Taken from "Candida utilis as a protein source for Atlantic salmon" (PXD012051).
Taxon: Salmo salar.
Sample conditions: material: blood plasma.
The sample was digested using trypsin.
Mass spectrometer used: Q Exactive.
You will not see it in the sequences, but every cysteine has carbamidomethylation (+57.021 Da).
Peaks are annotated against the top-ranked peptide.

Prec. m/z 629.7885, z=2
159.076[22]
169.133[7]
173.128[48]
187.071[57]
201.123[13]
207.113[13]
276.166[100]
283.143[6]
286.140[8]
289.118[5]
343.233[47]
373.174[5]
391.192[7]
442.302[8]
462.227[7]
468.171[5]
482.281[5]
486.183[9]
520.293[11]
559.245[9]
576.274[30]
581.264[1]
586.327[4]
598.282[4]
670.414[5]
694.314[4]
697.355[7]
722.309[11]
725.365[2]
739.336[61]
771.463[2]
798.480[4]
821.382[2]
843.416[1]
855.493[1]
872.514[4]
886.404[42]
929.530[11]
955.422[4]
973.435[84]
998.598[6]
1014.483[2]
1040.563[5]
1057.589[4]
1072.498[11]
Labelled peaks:
* 159.076 = a2
* 187.071 = b2
* 276.166 = y2
* 286.140 = b3
* 373.174 = b4
* 391.192 = y3
* 462.227 = y4
* 559.245 = y5-17
* 576.274 = y5
* 722.309 = y6-17
* 739.336 = y6
* 886.404 = y7
* 955.422 = y8-18
* 973.435 = y8
* 1072.498 = y9
Sequence: GEVSFYNADTR (prob. 0.99)
Elemental formula: C54H79N15O20; Calculated monoisotopic mass: 1257.5626 Da; Mass error: -0.1 ppm; Backbone bonds with an ion: 8 of 10; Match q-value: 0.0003; Source protein: Leucine-rich repeat-containing protein DDB_G0290503 isoform X1 (LOC106569441, A0ABM3CUI0); Species: Salmo salar; Residues whose order the peaks leave open: G1-E2, T10-R11
Probable co-eluting peptide: TVQGTTDIVPVK [z=2] - b2 201.123, y3 343.233, y4 442.302, y6 670.414, y7 771.463, y9 929.530, y10 1057.589